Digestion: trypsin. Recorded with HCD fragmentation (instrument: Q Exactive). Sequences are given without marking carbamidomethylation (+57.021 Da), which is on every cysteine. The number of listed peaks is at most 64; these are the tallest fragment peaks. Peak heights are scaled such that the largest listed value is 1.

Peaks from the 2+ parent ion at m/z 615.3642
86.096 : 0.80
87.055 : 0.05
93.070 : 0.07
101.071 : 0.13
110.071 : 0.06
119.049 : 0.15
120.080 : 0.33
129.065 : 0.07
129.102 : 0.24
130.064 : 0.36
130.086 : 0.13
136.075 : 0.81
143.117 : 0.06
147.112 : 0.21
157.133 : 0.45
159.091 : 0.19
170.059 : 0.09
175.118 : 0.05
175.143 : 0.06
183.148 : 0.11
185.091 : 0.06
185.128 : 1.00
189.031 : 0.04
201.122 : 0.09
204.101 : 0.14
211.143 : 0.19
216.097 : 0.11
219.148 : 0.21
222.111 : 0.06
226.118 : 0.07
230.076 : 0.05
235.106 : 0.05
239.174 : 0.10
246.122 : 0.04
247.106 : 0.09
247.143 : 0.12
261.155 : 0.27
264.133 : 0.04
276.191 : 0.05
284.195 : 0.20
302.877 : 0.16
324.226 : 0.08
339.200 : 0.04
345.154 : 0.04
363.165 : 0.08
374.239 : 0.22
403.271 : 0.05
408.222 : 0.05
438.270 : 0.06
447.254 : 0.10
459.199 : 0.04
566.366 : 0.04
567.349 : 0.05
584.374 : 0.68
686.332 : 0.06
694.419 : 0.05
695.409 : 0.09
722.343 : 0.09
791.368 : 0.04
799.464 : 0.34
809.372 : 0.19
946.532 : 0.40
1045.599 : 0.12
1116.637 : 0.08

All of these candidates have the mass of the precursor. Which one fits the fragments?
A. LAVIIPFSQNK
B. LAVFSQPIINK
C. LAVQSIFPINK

Best fit: B
Counting the matched b and y ions gives 7 for A, 10 for B and 8 for C.

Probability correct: 99%
Fragment assignments: 185.128 is b2, 86.096 is L/I immonium, 584.374 is y5, 157.133 is a2, 946.532 is y8, 799.464 is y7, 120.080 is F immonium, 261.155 is y2, 129.102 is y1-H2O, 374.239 is y3, 219.148 is internal VF-CO, 147.112 is y1, 284.195 is b3, 211.143 is internal PI, 130.086 is y1-NH3, 101.071 is Q immonium, 247.143 is internal VF, 1045.599 is y9, 183.148 is internal PI-CO, 216.097 is internal SQ, 695.409 is y6-NH3, 1116.637 is y10, 324.226 is internal PII, 363.165 is internal FSQ, 226.118 is internal QP, 438.270 is internal PIIN, 567.349 is y5-NH3, 87.055 is N immonium, 235.106 is internal FS, 345.154 is internal FSQ-H2O, 339.200 is internal QPI